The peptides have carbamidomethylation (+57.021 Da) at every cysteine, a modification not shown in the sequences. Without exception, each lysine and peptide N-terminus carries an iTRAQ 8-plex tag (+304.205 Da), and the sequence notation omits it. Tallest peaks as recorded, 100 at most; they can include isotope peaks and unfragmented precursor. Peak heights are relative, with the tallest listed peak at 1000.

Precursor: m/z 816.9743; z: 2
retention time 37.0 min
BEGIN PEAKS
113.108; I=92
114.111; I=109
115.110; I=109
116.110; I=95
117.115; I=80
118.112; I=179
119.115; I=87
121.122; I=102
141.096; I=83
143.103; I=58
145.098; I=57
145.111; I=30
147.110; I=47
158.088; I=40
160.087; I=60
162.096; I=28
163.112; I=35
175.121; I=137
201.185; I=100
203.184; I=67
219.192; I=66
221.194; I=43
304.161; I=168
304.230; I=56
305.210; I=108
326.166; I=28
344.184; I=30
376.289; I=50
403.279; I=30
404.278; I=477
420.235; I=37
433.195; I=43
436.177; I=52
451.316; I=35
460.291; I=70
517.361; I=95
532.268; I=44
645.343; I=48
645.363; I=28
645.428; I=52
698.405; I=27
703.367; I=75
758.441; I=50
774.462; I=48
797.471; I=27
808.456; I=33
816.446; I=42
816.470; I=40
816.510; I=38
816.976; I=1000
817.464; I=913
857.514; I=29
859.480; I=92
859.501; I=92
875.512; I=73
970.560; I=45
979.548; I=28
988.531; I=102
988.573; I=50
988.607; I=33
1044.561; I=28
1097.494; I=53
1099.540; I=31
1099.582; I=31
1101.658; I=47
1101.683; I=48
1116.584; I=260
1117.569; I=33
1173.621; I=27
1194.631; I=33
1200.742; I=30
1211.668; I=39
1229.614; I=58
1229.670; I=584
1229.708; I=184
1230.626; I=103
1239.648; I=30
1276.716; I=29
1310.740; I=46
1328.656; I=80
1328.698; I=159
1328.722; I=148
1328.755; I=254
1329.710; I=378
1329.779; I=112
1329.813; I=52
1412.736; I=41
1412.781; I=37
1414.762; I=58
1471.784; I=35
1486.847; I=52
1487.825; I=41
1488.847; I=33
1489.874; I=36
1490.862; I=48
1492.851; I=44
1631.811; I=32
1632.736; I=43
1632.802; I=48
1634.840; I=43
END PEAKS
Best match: VLQETILVEER
Probability: 0.99
PTMs: only the fixed ones
Calculated monoisotopic mass: 1631.9401 Da
Precursor error: -3.7 ppm
Intensity explained: 49%
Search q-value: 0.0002
Measured neutral mass: 1631.934 Da
Order not fixed by the main ion series: none
Identified fragments:
* 113.108 = reporter
* 114.111 = reporter
* 115.110 = reporter
* 116.110 = reporter
* 117.115 = reporter
* 118.112 = reporter
* 119.115 = reporter
* 121.122 = reporter
* 175.121 = y1
* 304.161 = y2
* 305.210 = intact tag
* 376.289 = a1
* 404.278 = b1
* 433.195 = y3
* 517.361 = b2
* 532.268 = y4
* 645.363 = y5
* 645.428 = b3
* 758.441 = y6
* 774.462 = b4
* 808.456 = p-NH3²⁺
* 816.976 = p²⁺
* 857.514 = b5-H2O
* 859.480 = y7
* 875.512 = b5
* 988.531 = y8
* 988.607 = b6
* 1099.582 = y9-NH3
* 1101.683 = b7
* 1116.584 = y9
* 1200.742 = b8
* 1211.668 = y10-H2O
* 1229.670 = y10
* 1329.779 = b9

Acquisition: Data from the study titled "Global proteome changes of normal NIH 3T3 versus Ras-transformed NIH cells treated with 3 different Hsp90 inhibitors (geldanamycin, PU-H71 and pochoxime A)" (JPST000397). The sample was taken from Mus musculus. Cell pellets after 24 h inhibitor or DMSO treatment; tryptic digestion, iTRAQ 8-plex labelling, peptide fractionation, LC-MS/MS on TripleTOF 5600, quantification with ProteinPilot. Sample details: material: cultured fibroblast cells; time: 24 h treatment; medium: DMEM with 10% fetal bovine serum; mixed in run: normal NIH-3T3 and Ras-transformed NIH-3T3 cells treated with vehicle (DMSO), geldanamycin, PU-H71 or pochoxime A. Proteolysis: trypsin. The peptides were measured on TripleTOF 5600.